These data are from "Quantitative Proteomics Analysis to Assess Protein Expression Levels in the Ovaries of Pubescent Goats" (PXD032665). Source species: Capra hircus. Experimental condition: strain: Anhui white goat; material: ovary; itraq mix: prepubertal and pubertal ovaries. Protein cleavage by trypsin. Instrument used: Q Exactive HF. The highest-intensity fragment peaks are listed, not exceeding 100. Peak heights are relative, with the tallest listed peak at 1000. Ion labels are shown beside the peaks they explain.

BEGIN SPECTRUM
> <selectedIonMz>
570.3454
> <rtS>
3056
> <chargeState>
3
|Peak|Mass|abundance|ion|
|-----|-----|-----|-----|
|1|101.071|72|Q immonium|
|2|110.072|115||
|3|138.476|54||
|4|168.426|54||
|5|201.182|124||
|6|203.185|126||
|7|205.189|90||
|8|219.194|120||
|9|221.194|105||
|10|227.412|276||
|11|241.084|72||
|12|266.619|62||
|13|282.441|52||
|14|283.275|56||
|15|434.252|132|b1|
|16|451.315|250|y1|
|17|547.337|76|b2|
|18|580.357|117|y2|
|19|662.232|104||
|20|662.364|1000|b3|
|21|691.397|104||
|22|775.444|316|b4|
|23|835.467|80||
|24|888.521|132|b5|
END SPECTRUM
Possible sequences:
* [+304.2054]-ELDILLQEK[+304.2054] (prob. 99%)
Mass error: -5.2 ppm
Share of listed intensity explained: 57%
Precursor neutral mass: 1708.014 Da
Residues whose order the peaks leave open: L6-Q7